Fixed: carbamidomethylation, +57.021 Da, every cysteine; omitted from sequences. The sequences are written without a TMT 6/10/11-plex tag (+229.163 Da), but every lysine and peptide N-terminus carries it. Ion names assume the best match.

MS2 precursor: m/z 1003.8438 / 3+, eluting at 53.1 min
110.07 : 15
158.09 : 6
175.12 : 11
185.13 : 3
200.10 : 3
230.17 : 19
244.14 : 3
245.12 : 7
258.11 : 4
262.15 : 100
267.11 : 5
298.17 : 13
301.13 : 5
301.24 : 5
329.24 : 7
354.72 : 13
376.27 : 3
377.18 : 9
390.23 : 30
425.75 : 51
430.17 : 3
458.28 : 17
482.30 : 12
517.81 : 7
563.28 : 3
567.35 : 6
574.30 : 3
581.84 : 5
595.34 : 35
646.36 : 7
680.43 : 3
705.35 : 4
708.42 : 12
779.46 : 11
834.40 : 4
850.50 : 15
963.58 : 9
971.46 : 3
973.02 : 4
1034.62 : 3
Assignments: 175.12 is y_1 | 262.15 is y_2 | 377.18 is y_3 | 563.28 is y_5 | 705.35 is y_7 | 834.40 is y_8 | 971.46 is y_9 | 329.24 is b_1 | 458.28 is b_2 | 595.34 is b_3 | 298.17 is b_3 2+ | 708.42 is b_4 | 354.72 is b_4 2+ | 779.46 is b_5 | 390.23 is b_5 2+ | 850.50 is b_6 | 425.75 is b_6 2+ | 963.58 is b_7 | 482.30 is b_7 2+ | 1034.62 is b_8 | 517.81 is b_8 2+ | 581.84 is b_9 2+ | 646.36 is b_10 2+ | 158.09 is y_1-NH3 | 244.14 is y_2-H2O | 245.12 is y_2-NH3 | 301.24 is a_1 | 567.35 is a_3 | 680.43 is a_4 | 185.13 is int IA | 200.10 is int AQ | 258.11 is int QE | 267.11 is int EH | 301.13 is int YH | 430.17 is int YHE | 110.07 is H immonium | 230.17 is cleaved tag
Proposed peptide: VEHIAALAQELNELDYHEAASVN(+0.98)SR
Estimated confidence: 0.99
Error: +1.8 ppm
Share of listed intensity explained: 98%
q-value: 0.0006
Protein match: Alpha-actinin-3 (Actn3, O88990)
Order not shown by the fragments: L11-Y16, S21-V22

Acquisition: Origin (species): Mus musculus. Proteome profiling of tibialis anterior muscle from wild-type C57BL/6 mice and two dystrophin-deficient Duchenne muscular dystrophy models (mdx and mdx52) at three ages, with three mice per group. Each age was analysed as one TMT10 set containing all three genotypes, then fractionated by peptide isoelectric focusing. Conditions of this sample: strain: C57BL/6 background; material: tibialis anterior muscle; health: mixed: healthy and Duchenne muscular dystrophy models; time: 80 weeks of age; multiplexed genotypes: wild type, mdx, mdx52 (3 mice each); fraction: IEF fraction 32. Cleavage enzyme: trypsin. Fragmentation was carried out by HCD, with Q Exactive as the instrument.